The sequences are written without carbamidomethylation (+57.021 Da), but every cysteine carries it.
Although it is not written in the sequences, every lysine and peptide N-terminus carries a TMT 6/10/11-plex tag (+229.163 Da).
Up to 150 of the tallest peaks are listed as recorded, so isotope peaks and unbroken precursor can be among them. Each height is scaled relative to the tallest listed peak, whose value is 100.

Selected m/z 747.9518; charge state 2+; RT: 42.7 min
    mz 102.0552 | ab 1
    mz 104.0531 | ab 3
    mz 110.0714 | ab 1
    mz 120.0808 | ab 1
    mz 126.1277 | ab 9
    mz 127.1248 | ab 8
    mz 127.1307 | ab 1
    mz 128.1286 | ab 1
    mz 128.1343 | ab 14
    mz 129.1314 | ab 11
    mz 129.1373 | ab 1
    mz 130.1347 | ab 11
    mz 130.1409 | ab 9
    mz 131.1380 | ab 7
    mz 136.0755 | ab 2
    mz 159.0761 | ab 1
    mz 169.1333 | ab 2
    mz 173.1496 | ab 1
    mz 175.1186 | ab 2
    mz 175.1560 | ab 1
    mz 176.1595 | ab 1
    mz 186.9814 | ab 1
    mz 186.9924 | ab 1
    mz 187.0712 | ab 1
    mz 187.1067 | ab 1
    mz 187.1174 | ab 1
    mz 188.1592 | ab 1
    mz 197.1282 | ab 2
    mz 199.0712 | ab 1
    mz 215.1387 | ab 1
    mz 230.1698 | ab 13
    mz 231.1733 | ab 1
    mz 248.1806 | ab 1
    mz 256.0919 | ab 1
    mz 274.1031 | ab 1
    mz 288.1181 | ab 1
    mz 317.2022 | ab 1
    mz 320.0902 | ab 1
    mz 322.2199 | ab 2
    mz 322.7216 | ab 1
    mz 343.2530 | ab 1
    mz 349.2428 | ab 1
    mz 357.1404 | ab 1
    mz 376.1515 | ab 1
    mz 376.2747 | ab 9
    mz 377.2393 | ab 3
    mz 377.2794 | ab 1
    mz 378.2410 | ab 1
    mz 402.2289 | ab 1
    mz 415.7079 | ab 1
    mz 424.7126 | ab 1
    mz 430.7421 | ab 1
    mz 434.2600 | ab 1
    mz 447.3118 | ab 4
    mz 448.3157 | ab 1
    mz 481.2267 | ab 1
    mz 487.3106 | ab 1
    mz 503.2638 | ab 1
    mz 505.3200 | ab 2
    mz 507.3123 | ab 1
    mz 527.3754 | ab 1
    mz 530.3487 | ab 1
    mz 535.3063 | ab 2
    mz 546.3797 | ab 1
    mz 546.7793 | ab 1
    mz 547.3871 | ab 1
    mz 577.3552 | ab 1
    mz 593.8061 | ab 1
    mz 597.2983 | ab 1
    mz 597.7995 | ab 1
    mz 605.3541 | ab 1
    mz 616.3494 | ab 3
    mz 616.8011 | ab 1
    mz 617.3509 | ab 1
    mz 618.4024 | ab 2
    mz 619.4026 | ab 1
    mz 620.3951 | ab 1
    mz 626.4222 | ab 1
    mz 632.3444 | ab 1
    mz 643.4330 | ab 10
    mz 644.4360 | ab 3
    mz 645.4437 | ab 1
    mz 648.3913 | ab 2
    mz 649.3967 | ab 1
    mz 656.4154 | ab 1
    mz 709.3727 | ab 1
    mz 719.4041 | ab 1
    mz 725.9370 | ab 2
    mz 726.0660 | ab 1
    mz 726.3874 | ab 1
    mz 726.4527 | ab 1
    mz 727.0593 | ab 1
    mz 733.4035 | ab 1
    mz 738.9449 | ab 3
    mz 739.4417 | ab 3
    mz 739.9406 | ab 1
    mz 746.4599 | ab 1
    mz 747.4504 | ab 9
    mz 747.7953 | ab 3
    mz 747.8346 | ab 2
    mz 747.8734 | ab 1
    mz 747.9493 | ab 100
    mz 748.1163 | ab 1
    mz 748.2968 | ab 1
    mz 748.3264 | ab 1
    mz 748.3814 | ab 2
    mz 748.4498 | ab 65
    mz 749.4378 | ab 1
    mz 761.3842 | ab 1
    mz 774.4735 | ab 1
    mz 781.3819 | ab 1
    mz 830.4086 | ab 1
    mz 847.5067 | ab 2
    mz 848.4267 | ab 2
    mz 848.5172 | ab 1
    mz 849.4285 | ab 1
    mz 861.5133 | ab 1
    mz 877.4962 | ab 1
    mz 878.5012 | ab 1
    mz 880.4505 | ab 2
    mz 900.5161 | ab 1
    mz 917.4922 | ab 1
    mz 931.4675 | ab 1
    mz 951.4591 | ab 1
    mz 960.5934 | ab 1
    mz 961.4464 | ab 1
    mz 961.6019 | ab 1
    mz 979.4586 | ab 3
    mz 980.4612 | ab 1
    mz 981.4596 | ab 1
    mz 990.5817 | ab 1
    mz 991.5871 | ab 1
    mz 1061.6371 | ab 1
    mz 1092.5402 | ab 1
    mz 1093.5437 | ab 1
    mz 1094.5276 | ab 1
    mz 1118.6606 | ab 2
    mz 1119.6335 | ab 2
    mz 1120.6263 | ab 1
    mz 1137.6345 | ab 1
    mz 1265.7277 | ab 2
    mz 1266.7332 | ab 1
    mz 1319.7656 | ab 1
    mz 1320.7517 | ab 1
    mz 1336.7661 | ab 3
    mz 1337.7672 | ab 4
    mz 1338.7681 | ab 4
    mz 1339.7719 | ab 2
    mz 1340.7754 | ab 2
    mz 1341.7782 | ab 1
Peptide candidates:
- FGTLTQLEK, secure
Formula: C63[13C]8H117N13[15N]2O19
Monoisotopic mass: 1493.8859 Da
Error: +2.1 ppm
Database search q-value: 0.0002
Protein match: Chaperone protein ClpB (clpB, A0ABX6NDD3)
Position in protein: 508-516
Precursor neutral mass: 1493.889 Da
Order taken from the database: T5-Q6
Identified fragments: imm. E = 102.0552, imm. F = 120.0808, reporter = 126.1277, reporter = 127.1248, reporter = 127.1307, reporter = 128.1286, reporter = 128.1343, reporter = 129.1314, reporter = 129.1373, reporter = 130.1347, reporter = 130.1409, reporter = 131.1380, tag ion = 230.1698, tag ion iso1 = 231.1733, a1 = 349.2428, y1 = 376.2747, b1 = 377.2393, y1 iso1 = 377.2794, b1 iso1 = 378.2410, b2 = 434.2600, y2-H2O = 487.3106, y2 = 505.3200, a3 = 507.3123, b3 = 535.3063, y3 = 618.4024, y3 iso1 = 619.4026, a4 = 620.3951, b4 = 648.3913, b4 iso1 = 649.3967, precursor-H2O 2+ = 738.9449, precursor-H2O 2+ iso1 = 739.4417, precursor-H2O 2+ iso2 = 739.9406, precursor 2+ = 747.9493, y5 = 847.5067, y5 iso1 = 848.5172, b6 = 877.4962, b6 iso1 = 878.5012, y6 = 960.5934, y6 iso1 = 961.6019, b7 = 990.5817, b7 iso1 = 991.5871, y7 = 1061.6371, y8 = 1118.6606, b8 = 1119.6335
Probable second peptide in the scan: SSLDESMLTGESMPVAK, 3+, precursor 747.39. Ions: y2 = 447.3118, y3 = 546.3797, b4 = 632.3444, y4 = 643.4330, b5 = 761.3842, y5 = 774.4735, b7 = 979.4586, b8 = 1092.5402

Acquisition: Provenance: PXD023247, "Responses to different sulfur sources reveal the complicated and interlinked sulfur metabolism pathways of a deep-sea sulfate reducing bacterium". The sample is from Oceanidesulfovibrio marinus. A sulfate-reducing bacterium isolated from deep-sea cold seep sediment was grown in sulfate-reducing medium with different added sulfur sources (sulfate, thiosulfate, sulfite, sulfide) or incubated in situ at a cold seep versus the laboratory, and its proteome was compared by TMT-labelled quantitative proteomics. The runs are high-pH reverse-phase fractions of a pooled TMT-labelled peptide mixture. Sample conditions: run type: fraction series; strain: CS1; material: cells. Proteins were cut into peptides with trypsin. Acquisition: HCD on Q Exactive Plus.